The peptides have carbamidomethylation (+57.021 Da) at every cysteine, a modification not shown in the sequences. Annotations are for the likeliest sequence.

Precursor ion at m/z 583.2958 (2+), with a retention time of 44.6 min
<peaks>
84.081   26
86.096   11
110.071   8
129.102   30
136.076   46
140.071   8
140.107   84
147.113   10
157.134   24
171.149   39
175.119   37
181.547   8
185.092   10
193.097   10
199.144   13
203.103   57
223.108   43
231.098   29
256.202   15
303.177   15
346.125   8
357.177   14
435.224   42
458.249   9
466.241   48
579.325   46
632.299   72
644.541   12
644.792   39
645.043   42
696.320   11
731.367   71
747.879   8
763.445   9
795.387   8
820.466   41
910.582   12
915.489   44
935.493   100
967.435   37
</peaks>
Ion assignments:
175.119 → y1
303.177 → y2
466.241 → y3
579.325 → y4
763.445 → y5
820.466 → y6
935.493 → y7
231.098 → b2
346.125 → b3
203.103 → a2
357.177 → int DGK(+56.03)
86.096 → immonium L/I
136.076 → immonium Y
Plausible peptides:
  TEDGK(+56.03)IYQR (high, 90%)
Molecular formula: C50H80N14O18
Theoretical neutral mass: 1164.5775 Da
Mass error: -0.4 ppm
Backbone bonds with an ion: 7 of 8
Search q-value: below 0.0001
Species: Homo sapiens
Neutral mass: 1164.577 Da
Order taken from the database: T1-E2

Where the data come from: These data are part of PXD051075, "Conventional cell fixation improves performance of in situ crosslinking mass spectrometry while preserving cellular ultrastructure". The study's record names Escherichia coli and Homo sapiens. Sample details: strain: A549; material: cells; treatment: 4% formaldehyde fixation; dose: 1 mM labeling reagent; time: 30 min labeling; medium: Ham's F-12K with 10% FBS. Proteolysis: trypsin. Instrument: Orbitrap Eclipse, HCD.